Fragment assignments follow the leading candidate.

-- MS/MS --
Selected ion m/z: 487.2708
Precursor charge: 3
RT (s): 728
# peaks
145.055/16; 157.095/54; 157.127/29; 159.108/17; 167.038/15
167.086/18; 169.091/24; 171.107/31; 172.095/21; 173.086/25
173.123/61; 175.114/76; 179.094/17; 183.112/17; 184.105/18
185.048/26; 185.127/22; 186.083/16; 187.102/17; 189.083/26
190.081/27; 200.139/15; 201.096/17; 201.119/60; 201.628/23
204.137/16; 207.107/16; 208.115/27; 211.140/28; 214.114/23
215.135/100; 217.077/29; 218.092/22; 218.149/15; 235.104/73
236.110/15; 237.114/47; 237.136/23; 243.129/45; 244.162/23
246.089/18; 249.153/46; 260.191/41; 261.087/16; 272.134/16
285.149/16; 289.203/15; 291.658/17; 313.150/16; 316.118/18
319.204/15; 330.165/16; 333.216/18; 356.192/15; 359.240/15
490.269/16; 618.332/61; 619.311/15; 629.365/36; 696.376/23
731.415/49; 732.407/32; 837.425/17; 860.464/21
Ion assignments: 175.114 y(1), 201.628 y(3)^2, 618.332 y(5), 731.415 y(6), 201.119 b(2), 330.165 b(3), 183.112 b(2)-H2O, 173.123 a(2), 732.407 y(6) isotope
What it could be:
  VTEQGITLTDVQR (0.98)
Modified residues: none | Chemical formula: C61H106N18O23 | Calculated monoisotopic mass: 1458.7678 Da | Precursor mass error: +15.6 ppm | Observed mass: 1458.791 Da | Residues whose order the peaks leave open: V1-T2, Q4-T7, T9-D10, V11-Q12

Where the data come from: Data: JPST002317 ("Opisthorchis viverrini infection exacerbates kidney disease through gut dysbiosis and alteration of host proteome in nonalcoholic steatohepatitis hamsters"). The proteins underwent trypsin digestion.